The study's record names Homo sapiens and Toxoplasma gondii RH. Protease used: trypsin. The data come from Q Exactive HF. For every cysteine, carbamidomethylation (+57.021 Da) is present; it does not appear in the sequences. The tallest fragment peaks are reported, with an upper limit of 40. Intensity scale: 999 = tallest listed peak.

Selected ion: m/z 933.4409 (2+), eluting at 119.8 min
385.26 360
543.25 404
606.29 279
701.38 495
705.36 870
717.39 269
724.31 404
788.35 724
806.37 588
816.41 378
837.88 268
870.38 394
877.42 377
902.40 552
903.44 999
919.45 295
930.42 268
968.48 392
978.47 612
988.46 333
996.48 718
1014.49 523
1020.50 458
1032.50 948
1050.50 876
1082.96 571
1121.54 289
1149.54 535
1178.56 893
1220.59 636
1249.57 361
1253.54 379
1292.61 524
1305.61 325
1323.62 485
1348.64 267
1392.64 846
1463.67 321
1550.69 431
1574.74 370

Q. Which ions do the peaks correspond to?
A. 606.29 -> y5+ | 806.37 -> y7+ | 919.45 -> y8+ | 1020.50 -> y9+ | 1149.54 -> y10+ | 1220.59 -> y11+ | 1392.64 -> y13+ | 1463.67 -> y14+ | 1550.69 -> y15+ | 788.35 -> y7-H2O+

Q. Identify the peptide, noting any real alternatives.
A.
- TTLSAGDAETLAELCGEK (90%)

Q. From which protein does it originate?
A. Putative transmembrane protein (BN1205_044930, B9QFF3, Toxoplasma gondii), residues 587 to 604.